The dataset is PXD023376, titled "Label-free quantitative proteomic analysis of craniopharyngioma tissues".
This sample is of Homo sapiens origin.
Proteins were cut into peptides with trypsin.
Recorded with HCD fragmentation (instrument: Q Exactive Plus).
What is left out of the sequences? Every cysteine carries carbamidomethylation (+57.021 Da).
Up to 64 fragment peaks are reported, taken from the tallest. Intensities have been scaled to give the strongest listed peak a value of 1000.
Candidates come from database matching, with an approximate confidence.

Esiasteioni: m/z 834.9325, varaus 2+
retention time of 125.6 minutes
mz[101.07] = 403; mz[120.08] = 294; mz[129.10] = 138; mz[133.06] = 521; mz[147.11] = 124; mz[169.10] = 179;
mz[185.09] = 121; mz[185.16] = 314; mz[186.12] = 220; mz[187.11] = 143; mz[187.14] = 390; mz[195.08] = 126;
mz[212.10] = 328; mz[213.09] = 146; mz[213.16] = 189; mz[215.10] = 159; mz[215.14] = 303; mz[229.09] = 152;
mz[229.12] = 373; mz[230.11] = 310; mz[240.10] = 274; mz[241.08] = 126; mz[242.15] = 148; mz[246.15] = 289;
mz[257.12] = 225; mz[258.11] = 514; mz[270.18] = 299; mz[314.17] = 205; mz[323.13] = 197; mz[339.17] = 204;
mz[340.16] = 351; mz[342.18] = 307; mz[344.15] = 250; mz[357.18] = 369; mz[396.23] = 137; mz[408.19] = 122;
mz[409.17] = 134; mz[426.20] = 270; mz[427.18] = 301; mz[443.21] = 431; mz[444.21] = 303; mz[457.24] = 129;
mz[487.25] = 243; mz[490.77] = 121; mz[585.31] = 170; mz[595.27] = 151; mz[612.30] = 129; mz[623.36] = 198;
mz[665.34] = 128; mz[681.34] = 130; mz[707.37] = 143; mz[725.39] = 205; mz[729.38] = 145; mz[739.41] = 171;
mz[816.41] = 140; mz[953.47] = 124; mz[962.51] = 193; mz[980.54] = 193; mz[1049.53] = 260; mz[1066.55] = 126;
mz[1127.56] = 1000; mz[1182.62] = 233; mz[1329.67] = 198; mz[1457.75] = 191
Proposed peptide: QEVSPALNNLQQTLN
How sure: very strong
Not ruled out: none found
PTMs: none
Error: +1.5 ppm
Bonds covered: 9 of 14
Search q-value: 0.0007
Protein: Laminin subunit alpha-3 (LAMA3, Q16787)
Residues: 2239-2253
Organism: Homo sapiens
Neutral mass: 1667.850 Da
Residues the ladder does not order: Q1-E2, P5-A6, Q11-T13
What each peak is:
mz,ion
101.07,a1
133.06,y1
169.10,int PA
185.09,int SP
187.11,int VS
187.14,int TL-CO
215.14,int TL
229.09,int NN
229.12,y2-NH3
230.11,a2
240.10,b2-H2O
241.08,b2-NH3
242.15,int LQ
246.15,y2
257.12,int QQ
258.11,b2
339.17,b3-H2O
342.18,int LNN
357.18,b3
396.23,int PALN
426.20,b4-H2O
427.18,b4-NH3
444.21,b4
457.24,y4-H2O
585.31,y5-H2O
595.27,b6-NH3
612.30,b6
623.36,int PALNNL
707.37,b7-H2O
725.39,b7
953.47,b9
1049.53,b10-NH3
1066.55,b10